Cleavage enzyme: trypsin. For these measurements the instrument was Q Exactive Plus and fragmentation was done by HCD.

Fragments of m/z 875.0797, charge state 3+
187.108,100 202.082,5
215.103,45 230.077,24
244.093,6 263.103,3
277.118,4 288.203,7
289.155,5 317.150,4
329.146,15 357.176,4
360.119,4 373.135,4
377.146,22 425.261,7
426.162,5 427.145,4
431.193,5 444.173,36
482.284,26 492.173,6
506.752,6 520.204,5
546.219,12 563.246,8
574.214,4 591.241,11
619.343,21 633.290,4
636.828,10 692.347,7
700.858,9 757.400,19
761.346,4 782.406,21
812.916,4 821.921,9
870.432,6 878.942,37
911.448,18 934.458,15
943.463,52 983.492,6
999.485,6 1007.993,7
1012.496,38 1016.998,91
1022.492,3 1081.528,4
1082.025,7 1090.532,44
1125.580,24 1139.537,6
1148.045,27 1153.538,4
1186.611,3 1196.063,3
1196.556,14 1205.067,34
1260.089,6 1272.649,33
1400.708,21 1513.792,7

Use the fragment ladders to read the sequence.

The precursor at m/z 875.0797, charge 3+, has a neutral mass of 2622.217 Da.

For the y series, read from the C-terminus and start from water plus a proton (19.018):
y2 288.203: +269.185 = a gap that could be L/I + R
y3 425.261: +137.058 = H
y4 482.284: +57.023 = G
y5 619.343: +137.059 = H
y6 782.406: +163.063 = Y
y7 911.448: +129.042 = E
y8 1012.496: +101.048 = T
y9 1125.580: +113.084 = L/I
y10 1272.649: +147.069 = F
y11 1400.708: +128.059 = Q
y12 1513.792: +113.084 = L/I
Gap between the last y ion and the whole peptide (MH+): 1109.43 = residues not identified by this step

From a start of one proton (1.007), the b ions read from the N-terminal end:
b2 215.103: +214.096 = a gap that could be D + V
b3 329.146: +114.043 = N
b4 444.173: +115.027 = D
b5 591.241: +147.068 = F

Given the precursor mass, the b ion at 591.241 and the y ion at 1513.792 break bonds that are 519.20 apart: residues not identified by this step

Result: <gap 214.096>NDF<gap 519.20>LQFLTEYHGH<gap 269.185>, incomplete where a mass is shown. L stands for leucine or isoleucine, which have the same mass.

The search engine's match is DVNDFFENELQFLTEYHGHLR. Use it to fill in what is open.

- DV: calculated 214.095, observed 214.096
- FENE: calculated 519.197, observed 519.20
- LR: calculated 269.185, observed 269.185
The peptide's calculated mass is 2622.214 Da.

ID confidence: 99%
Labelled peaks: {"a2": 187.108, "y16 2+": 1016.998, "y15 2+": 943.463, "b2": 215.103, "y17 2+": 1090.532, "y8": 1012.496, "y14 2+": 878.942, "b4": 444.173, "y19 2+": 1205.067, "y10": 1272.649, "y18 2+": 1148.045, "y4": 482.284, "y9": 1125.580, "int ND": 230.077, "int NDF": 377.146, "y6": 782.406, "y5": 619.343, "y11": 1400.708, "y12 2+": 757.400, "y7": 911.448, "b3": 329.146, "y15-H2O 2+": 934.458, "y19-NH3 2+": 1196.556, "b5": 591.241, "y10 2+": 636.828, "y11 2+": 700.858, "y13 2+": 821.921, "a5": 563.246, "y3": 425.261, "y17-NH3 2+": 1082.025, "y16-H2O 2+": 1007.993, "y12": 1513.792, "y11-NH3 2+": 692.347, "y2": 288.203, "y8 2+": 506.752, "int EN": 244.093, "y14-NH3 2+": 870.432, "y18-NH3 2+": 1139.537, "int ND-CO": 202.082, "b4-H2O": 426.162, "int FENE": 520.204, "int ENE": 373.135, "int FE": 277.118, "b5-NH3": 574.214, "y13-H2O 2+": 812.916, "b4-NH3": 427.145, "int NEL": 357.176, "y17-H2O 2+": 1081.528, "y19-H2O 2+": 1196.063, "int DF": 263.103}